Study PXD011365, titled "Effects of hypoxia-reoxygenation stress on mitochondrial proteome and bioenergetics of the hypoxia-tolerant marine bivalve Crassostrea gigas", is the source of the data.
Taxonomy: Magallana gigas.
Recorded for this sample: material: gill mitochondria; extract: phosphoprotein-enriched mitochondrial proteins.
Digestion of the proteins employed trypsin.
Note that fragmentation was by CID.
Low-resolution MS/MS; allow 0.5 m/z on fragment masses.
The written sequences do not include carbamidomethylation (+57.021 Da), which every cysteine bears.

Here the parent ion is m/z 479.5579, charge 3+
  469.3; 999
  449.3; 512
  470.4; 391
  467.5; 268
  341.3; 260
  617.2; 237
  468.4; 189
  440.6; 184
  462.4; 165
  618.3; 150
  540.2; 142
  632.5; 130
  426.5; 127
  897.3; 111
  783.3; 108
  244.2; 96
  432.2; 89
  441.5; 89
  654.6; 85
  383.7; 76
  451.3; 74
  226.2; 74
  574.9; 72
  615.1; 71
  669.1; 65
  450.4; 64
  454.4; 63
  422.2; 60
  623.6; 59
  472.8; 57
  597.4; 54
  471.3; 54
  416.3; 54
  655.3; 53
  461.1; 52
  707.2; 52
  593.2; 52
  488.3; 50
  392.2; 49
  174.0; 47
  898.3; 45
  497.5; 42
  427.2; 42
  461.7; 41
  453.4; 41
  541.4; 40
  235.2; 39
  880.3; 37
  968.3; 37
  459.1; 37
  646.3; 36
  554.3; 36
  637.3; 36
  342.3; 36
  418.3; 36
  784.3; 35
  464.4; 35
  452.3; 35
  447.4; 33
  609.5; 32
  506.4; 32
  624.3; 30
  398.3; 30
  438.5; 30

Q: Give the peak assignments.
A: y2 +PK = 244.2, y4 +PK = 469.3, y5 +A = 540.2, y6 +N = 654.6, y9^2 +ENN = 506.4, y10^2 +H = 574.9, y11^2 +D = 632.5, b1 +[Acetyl]-M = 174.0, b5 = 669.1, b6 +N = 783.3, b6^2 = 392.2, b7 +N = 897.3, b7^2 = 449.3, b8 +A = 968.3, b10^2 +PK = 597.4, y4-18 = 451.3, b7-18^2 or b7-17^2 = 440.6, y4 13C = 470.4, y5 13C = 541.4, b6 13C = 784.3, b7 13C = 898.3

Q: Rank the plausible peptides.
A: [Acetyl]-MDHENNNAPKPK, 0.99

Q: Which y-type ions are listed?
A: y2, y4, y5, y6, y9, y10 and y11.

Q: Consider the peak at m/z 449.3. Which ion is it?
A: The peak at m/z 449.3 is assigned to b7^2, which represents the first 7 residues (MDHENNN), charge 2+.

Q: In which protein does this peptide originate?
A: Magnesium-dependent phosphatase 1 (CGI_10021417, K1QJF0), residues 1 to 12 (not unique: other genes encoding it, 1).